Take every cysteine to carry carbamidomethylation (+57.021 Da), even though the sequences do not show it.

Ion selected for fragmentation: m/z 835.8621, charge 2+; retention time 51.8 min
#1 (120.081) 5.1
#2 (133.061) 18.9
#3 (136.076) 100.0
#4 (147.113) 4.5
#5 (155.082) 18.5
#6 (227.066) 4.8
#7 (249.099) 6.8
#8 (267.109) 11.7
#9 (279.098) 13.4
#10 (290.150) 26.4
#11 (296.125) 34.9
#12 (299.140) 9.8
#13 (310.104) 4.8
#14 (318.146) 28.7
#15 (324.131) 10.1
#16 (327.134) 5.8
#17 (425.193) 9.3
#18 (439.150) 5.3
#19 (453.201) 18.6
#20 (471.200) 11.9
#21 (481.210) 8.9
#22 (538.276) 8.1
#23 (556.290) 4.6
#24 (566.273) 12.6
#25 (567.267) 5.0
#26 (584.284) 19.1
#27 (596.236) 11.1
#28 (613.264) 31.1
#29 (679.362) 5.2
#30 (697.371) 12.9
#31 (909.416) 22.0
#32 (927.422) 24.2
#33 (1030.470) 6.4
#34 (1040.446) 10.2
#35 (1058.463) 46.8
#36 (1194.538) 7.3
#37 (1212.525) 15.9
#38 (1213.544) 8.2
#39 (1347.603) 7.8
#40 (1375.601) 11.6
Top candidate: EHGFIIDDMPGYYN
Probability: 0.99
Chemical formula: C76H103N17O24S
Mass error: +0.8 ppm
Intensity explained: 82%
Bond coverage: 9 of 13
Taxon: Gibberella zeae
What each peak is:
m/z 120.081: imm. F
m/z 133.061: y1
m/z 136.076: imm. Y
m/z 155.082: internal-PG
m/z 249.099: b2-H2O
m/z 267.109: b2
m/z 279.098: y2-NH3
m/z 296.125: y2
m/z 299.140: internal-YY-CO
m/z 318.146: internal-PGY
m/z 324.131: b3
m/z 327.134: internal-YY
m/z 471.200: b4
m/z 481.210: internal-PGYY
m/z 556.290: a5
m/z 566.273: b5-H2O
m/z 584.284: b5
m/z 596.236: y5-NH3
m/z 613.264: y5
m/z 679.362: b6-H2O
m/z 697.371: b6
m/z 909.416: b8-H2O
m/z 927.422: b8
m/z 1030.470: a9
m/z 1040.446: b9-H2O
m/z 1058.463: b9
m/z 1194.538: b11-H2O
m/z 1347.603: y11
m/z 1375.601: b12

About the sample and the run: The sample originates from Fusarium graminearum. Sample conditions: extract: stress granule-enriched fraction. The protein sample was treated with trypsin for digestion. MS/MS acquired on Q Exactive.